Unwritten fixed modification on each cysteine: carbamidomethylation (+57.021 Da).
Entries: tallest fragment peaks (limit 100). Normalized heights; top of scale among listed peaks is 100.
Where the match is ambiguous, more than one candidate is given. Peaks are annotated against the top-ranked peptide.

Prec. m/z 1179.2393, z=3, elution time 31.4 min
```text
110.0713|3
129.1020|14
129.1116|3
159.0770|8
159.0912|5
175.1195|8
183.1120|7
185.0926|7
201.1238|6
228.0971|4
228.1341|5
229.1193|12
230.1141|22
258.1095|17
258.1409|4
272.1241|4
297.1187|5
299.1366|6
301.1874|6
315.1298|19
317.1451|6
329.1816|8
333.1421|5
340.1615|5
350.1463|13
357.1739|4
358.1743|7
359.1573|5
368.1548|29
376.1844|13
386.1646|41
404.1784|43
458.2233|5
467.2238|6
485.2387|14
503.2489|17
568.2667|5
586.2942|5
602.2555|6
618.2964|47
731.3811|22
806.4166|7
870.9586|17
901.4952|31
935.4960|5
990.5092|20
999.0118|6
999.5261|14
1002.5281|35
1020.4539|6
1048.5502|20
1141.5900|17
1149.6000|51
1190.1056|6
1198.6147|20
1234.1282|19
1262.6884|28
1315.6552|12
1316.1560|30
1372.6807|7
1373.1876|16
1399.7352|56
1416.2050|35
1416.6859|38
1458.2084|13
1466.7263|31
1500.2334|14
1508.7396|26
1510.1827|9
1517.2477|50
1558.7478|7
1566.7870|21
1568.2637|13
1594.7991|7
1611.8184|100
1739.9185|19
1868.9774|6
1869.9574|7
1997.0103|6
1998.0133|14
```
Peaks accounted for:
| m/z | ion |
|---|---|
| 175.1195 | y1 |
| 618.2964 | y6 |
| 731.3811 | y7 |
| 901.4952 | y9 |
| 1002.5281 | y10 |
| 1149.6000 | y11 |
| 1262.6884 | y12 |
| 1399.7352 | y13 |
| 1611.8184 | y15 |
| 806.4166 | y15^2 |
| 1739.9185 | y16 |
| 1868.9774 | y17 |
| 1997.0103 | y18 |
| 999.0118 | y18^2 |
| 1048.5502 | y19^2 |
| 1141.5900 | y20^2 |
| 1198.6147 | y21^2 |
| 1234.1282 | y22^2 |
| 1315.6552 | y23^2 |
| 1372.6807 | y24^2 |
| 1416.2050 | y25^2 |
| 1466.7263 | y26^2 |
| 1517.2477 | y27^2 |
| 1566.7870 | y28^2 |
| 333.1421 | b4 |
| 404.1784 | b5 |
| 503.2489 | b6 |
| 1594.7991 | y15-NH3 |
| 990.5092 | y18-NH3^2 |
| 1190.1056 | y21-NH3^2 |
| 1458.2084 | y26-NH3^2 |
| 1508.7396 | y27-NH3^2 |
| 258.1095 | b3-H2O |
| 315.1298 | b4-H2O |
| 386.1646 | b5-H2O |
| 485.2387 | b6-H2O |
| 586.2942 | b7-H2O |
| 1558.7478 | b30-NH3^2 |
| 376.1844 | a5 |
| 159.0770 | internal TG |
| 183.1120 | internal VT-H2O |
| 201.1238 | internal VT |
| 228.1341 | internal VQ |
| 230.1141 | internal TGA |
| 317.1451 | internal STGA |
| 329.1816 | internal TGAV |
| 350.1463 | internal PDH |
| 110.0713 | imm H |
| 159.0912 | imm W |
| 1316.1560 | y23^2 13C |
| 1373.1876 | y24^2 13C |
Proposed sequence: SSTGAVTTSNYANWVQEKPDHLFTGLIGGTNNR [0.99]
Modified residues: none
Calculated mass: 3534.7128 Da
Precursor error: -4.7 ppm
Cleavages seen: 23 of 32
Measured neutral mass: 3534.696 Da
Stretches of unproven order: S1-G4, P19-D20, G25-L26, G28-N32

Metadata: Cleavage enzyme: trypsin. Spectra from Orbitrap Fusion Lumos, fragmentation method HCD.